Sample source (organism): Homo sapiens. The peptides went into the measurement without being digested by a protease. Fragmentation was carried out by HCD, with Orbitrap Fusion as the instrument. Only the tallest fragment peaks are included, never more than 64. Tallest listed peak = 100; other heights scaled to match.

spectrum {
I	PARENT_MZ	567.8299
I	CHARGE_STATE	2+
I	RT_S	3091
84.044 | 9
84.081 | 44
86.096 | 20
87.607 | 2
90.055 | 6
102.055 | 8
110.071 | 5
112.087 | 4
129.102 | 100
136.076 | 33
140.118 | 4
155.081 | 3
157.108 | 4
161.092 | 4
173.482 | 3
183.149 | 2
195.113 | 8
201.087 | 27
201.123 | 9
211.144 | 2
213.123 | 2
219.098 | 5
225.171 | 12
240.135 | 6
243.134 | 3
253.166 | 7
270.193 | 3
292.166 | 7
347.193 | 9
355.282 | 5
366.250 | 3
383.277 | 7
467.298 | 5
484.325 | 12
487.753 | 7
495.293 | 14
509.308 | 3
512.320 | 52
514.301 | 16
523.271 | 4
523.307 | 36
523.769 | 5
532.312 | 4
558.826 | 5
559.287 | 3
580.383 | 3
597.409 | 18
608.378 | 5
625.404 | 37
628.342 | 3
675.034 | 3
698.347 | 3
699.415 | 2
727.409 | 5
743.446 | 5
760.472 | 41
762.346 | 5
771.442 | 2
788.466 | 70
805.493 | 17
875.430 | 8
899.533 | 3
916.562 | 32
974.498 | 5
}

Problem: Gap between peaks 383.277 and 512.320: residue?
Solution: The spacing comes out at 129.043. That corresponds to glutamate (E), residue mass 129.043.

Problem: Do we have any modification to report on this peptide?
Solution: Nope.

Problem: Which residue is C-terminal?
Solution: Alanine (A)

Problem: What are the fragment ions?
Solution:
90.055: y_1 +A
219.098: y_2 +E
347.193: y_3 +K
270.193: b_2 +RL
383.277: b_3 +I
512.320: b_4 +E
625.404: b_5 +L
788.466: b_6 +Y
916.562: b_7 +K
523.307: b_8++ +E
201.087: y_2-H2O
253.166: b_2-NH3
366.250: b_3-NH3
495.293: b_4-NH3
608.378: b_5-NH3
771.442: b_6-NH3
899.533: b_7-NH3
514.301: b_8-H2O++
355.282: a_3
484.325: a_4
597.409: a_5
760.472: a_6
558.826: precursor-H2O++
243.134: internal IE
292.166: internal YK
84.044: Imm-E-H2O
84.081: Imm-K-NH3
86.096: Imm-L/I
102.055: Imm-E
112.087: Imm-R-NH3
136.076: Imm-Y

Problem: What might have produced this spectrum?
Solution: RLIELYKEA (0.99)

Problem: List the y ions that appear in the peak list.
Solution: y1, y2 and y3.